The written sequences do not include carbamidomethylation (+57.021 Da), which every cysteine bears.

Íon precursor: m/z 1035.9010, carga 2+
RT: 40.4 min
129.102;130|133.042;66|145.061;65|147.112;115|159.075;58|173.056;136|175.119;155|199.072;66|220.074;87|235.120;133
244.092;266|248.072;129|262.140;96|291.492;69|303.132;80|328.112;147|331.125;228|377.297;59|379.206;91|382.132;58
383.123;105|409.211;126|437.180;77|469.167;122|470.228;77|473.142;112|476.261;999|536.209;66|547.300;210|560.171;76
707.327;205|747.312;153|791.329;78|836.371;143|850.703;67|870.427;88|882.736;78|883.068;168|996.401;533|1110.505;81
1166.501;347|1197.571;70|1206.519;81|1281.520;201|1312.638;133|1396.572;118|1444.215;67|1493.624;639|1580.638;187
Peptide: N[+0.9840]GASCSPDDGICECAPGFR
Probability correct: 98%
Modifications: deamidation on N1
Chemical formula: C81H123N25O33S3
Precursor error: -0.1 ppm
Bond coverage: 15 of 18
Protein match: Multiple epidermal growth factor-like domains protein 10 (MEGF10, Q96KG7)
Location: 589-607
Protein's organism: Homo sapiens
Measured neutral mass: 2069.787 Da
Residues whose order the peaks leave open: N1-G2, G10-I11, G17-F18
Labelled peaks: 476.261 = y(4), 1493.624 = y(13), 996.401 = y(8), 1166.501 = y(10), 244.092 = b(3), 331.125 = b(4), 547.300 = y(5), 707.327 = y(6), 1281.520 = y(11), 1580.638 = y(14), 175.119 = y(1), 747.312 = y(13) 2+, 328.112 = PDD internal, 836.371 = y(7), 173.056 = b(2), 248.072 = SC internal, 1396.572 = y(12), 473.142 = b(5)-H2O, 379.206 = y(3), 220.074 = SC-CO internal, 303.132 = a(4), 560.171 = b(6)-H2O, 133.042 = immonium C(cam), 145.061 = a(2), 159.075 = AS internal

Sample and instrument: Sampled organism(s): Homo sapiens. Sample conditions: strain: ARPE-19; material: small extracellular vesicles. Digestion: trypsin. Tandem mass spectra were obtained on Q Exactive HF.